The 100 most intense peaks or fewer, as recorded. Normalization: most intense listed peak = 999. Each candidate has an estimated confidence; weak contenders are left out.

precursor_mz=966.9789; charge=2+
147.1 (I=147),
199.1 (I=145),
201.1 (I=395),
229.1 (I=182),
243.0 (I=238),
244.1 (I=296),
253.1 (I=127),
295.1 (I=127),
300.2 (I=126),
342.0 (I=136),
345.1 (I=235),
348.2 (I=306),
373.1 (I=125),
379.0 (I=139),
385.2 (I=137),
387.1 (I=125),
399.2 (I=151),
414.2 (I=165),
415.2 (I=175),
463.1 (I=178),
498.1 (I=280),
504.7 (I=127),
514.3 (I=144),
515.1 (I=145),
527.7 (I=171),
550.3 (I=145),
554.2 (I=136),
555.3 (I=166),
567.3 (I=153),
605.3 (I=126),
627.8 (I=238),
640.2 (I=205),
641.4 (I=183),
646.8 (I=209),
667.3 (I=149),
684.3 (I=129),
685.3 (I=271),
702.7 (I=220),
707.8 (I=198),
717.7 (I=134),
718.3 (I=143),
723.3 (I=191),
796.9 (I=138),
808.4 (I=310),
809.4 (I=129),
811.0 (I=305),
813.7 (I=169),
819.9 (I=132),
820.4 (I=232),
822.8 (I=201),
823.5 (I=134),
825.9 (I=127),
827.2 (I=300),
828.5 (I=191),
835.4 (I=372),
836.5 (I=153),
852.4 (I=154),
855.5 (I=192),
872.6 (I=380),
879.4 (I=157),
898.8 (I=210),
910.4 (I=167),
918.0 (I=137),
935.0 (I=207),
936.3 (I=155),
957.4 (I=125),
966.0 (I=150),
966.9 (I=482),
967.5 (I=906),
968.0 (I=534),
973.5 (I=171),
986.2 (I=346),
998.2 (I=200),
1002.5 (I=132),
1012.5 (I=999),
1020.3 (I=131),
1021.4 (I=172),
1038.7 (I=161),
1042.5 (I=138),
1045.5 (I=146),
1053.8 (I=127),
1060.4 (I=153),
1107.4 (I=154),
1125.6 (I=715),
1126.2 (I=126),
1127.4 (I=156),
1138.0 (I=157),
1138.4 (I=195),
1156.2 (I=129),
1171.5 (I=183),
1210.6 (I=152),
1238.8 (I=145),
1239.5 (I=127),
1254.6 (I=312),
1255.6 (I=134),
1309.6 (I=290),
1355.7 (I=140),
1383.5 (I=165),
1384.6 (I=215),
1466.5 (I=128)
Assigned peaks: 1012.5 -> b9, 1125.6 -> b10, 1254.6 -> b11, 808.4 -> y7, 348.2 -> y3, 147.1 -> y1, 550.3 -> y5, 514.3 -> b4, 1355.7 -> a12, 1255.6 -> b11 iso1, 684.3 -> b6, 809.4 -> y7 iso1, 373.1 -> a3
Match: DRELGIQAEIEETTSNK (0.99)
Modified residues: none | Molecular formula: C79H133N23O33 | Mass error: -0.2 ppm | Intensity explained: 18% | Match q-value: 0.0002 | Organism: Trichodesmium erythraeum | Stretches of unproven order: D1-L4, G5-I6, Q7-E9, S15-N16

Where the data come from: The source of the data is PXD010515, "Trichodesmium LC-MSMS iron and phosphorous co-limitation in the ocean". Sampled organism(s): Trichodesmium erythraeum IMS101. Sample details: strain: IMS101. Protease: trypsin. The instrument in this experiment was Orbitrap Fusion. MS2 resolution: low (0.5 m/z tolerance).